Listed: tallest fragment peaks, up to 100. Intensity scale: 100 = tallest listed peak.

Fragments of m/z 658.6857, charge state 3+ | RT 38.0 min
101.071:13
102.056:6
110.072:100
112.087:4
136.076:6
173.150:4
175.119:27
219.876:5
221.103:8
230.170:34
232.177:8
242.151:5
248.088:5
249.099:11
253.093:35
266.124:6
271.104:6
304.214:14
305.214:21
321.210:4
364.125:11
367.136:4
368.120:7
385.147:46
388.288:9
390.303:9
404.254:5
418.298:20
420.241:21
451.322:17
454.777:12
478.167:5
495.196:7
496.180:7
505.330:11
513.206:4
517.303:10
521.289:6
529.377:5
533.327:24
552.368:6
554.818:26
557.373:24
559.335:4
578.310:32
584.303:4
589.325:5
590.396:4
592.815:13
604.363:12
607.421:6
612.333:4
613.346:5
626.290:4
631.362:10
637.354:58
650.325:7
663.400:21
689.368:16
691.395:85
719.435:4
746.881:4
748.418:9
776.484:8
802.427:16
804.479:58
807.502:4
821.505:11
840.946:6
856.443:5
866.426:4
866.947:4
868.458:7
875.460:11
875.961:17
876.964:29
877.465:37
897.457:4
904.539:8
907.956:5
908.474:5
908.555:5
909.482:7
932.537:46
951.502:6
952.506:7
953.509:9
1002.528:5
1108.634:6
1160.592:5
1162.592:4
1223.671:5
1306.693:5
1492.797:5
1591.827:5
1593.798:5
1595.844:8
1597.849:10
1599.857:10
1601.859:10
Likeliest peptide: (tmtpro)-LDAM(ox)DAETAEK(tmtpro)R (prob. 0.99)
Modifications: a TMTpro tag on the N-terminus, oxidation on M4 and a TMTpro tag on K11
Formula: C70[13C]14H142N18[15N]4O29S
Calculated mass: 1973.0385 Da
Mass error: -1.6 ppm
Share of listed intensity explained: 23%
Cleavages seen: 9 of 11
From protein: ABC transporter F family member 1 (ABCF1, Q9FJH6)
Observed mass: 1973.035 Da
Order not shown by the fragments: A6-E7, A9-E10
Fragment matches: 637.354 is parent-CH4SO^3+, 175.119 is y1, 554.818 is y7^2+, 533.327 is b2, 305.214 is cleaved tag, 418.298 is b1, 802.427 is b5-CH4SO, 304.214 is y2^2+, 454.777 is y5^2+, 604.363 is b3, 505.330 is a2, 390.303 is a1, 1108.634 is y7, 607.421 is y2, 102.056 is immonium E, 404.254 is y4^2+, 1306.693 is y9-CH4SO, 908.555 is y5, 719.435 is y3-NH3, 112.087 is immonium R-NH3, 807.502 is y4, 866.426 is b5, 590.396 is y2-NH3, 612.333 is y8^2+

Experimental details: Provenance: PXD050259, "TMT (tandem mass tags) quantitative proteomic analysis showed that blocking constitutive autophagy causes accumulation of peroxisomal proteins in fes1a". The biological material was derived from Arabidopsis thaliana. Sample conditions: material: seedlings; medium: MS solid medium. Protease: trypsin. The measurements used Q Exactive HF as the mass spectrometer and HCD for fragmentation.